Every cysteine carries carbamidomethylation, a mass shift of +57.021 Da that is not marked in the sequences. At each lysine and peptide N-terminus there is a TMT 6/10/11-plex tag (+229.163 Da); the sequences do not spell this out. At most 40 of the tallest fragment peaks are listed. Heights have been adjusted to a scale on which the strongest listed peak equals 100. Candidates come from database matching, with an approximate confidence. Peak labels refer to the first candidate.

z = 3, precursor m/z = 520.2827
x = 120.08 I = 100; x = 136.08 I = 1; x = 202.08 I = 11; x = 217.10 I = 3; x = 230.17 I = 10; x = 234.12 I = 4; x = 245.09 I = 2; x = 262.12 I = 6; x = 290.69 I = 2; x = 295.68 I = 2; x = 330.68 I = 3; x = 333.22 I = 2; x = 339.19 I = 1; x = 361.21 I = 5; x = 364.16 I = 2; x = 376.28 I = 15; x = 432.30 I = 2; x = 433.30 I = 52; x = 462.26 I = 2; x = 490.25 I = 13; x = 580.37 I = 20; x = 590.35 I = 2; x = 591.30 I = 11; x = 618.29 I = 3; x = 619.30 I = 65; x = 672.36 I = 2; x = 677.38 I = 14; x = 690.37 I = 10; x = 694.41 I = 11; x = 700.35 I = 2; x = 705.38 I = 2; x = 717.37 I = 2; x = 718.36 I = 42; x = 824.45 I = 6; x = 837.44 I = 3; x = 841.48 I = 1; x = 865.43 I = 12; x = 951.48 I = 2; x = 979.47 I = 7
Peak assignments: 120.08 Imm-F; 230.17 cleaved tag; 234.12 FN-CO internal; 262.12 FN internal; 290.69 y3++; 333.22 a1; 339.19 y4-NH3++; 361.21 b1; 376.28 y1; 433.30 y2; 462.26 a2; 490.25 b2; 580.37 y3; 591.30 a3; 619.30 b3; 677.38 y4-NH3; 690.37 a4; 694.41 y4; 700.35 b4-H2O; 718.36 b4; 824.45 y5-NH3; 837.44 a5; 841.48 y5; 865.43 b5; 951.48 a6; 979.47 b6
Proposed peptides:
* MEEVFNFGK (secure, 99%)
Theoretical neutral mass: 1557.8267 Da; Intensity explained: 92%; Cleavages seen: 8 of 8; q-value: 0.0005; From protein: 3'-5' exonuclease (EU348_05530, A0A411DJZ2); Protein positions: 204-212; Residues whose order the peaks leave open: none

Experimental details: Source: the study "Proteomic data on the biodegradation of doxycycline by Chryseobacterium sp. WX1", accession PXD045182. Organism of origin: Chryseobacterium sp. P567. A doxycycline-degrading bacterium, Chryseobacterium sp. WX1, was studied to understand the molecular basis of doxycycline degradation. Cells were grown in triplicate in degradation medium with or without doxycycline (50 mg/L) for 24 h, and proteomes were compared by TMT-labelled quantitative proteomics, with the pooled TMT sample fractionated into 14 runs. Proteins were digested with trypsin. Spectra from Orbitrap Exploris 480, fragmentation method HCD.